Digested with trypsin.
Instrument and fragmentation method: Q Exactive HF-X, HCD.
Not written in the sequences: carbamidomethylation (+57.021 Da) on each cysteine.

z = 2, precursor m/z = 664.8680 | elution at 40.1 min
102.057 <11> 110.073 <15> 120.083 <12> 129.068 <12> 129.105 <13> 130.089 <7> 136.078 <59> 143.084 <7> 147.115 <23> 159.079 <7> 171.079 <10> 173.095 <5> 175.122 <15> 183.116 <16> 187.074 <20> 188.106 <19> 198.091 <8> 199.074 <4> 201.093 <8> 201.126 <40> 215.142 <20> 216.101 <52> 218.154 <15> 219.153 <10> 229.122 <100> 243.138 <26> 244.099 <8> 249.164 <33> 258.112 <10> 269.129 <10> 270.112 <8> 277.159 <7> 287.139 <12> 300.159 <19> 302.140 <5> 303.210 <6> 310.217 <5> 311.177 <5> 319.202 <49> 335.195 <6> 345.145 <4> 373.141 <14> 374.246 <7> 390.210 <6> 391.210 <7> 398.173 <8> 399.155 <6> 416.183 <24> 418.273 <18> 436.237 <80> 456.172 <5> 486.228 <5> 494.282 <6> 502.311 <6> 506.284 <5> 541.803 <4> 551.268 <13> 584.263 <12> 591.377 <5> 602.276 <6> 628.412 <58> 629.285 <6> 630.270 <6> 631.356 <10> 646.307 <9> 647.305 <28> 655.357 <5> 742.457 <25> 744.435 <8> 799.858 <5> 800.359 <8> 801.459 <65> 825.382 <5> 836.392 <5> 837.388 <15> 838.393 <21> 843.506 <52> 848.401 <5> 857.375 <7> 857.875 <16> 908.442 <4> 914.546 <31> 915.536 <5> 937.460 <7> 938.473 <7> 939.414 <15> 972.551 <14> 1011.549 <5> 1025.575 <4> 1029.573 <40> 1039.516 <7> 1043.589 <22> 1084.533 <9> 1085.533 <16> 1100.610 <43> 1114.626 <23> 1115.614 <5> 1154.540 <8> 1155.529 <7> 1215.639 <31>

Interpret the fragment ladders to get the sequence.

A precursor at m/z 664.8680 with charge 2+ means a neutral mass of 1327.721 Da.

y series | from C-terminus | start H2O + H+ (19.018):
y1 147.115: +128.097 = K
y2 218.154: +71.039 = A
y3 319.202: +101.048 = T
y4 418.273: +99.071 = V
y6 628.412: +210.139 = a mass that would fit L/I + P
y7 742.457: +114.045 = N
y8 843.506: +101.049 = T
y9 972.551: +129.045 = E
y10 1029.573: +57.022 = G
y11 1100.610: +71.037 = A
y12 1215.639: +115.029 = D
Last y -> MH+ (whole peptide): 113.09 = L/I

Reading the b ions from the N-terminus, with a proton (1.007) as the start:
b2 229.122: +228.115 = a mass that would fit D + L/I, or E + V
b3 300.159: +71.037 = A
b? 486.228: +186.069 = a mass that would fit W, or A + D, or E + G

That gives LDAGETN[gap 210.139]VTAK; these steps do not settle the rest. Any L could be I.

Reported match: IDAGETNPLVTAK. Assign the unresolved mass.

PL weighs 210.137, for the gap of 210.139.
The peptide's calculated mass is 1327.698 Da.

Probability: 0.99
What each peak is:
b2	229.122
y6	628.412
y8	843.506
y3	319.202
y11	1100.610
a2	201.126
y10	1029.573
y12	1215.639
y7	742.457
y1	147.115
b3	300.159
y4	418.273
y2	218.154
internal-DAGE	373.141
y9	972.551
y1-18	129.105
immonium E	102.057
internal-AGE	258.112
internal-DAG	244.099
y1-17	130.089
b5	486.228
y10-18^2+	506.284
internal-PLV	310.217
internal-ETN	345.145
y11-18^2+	541.803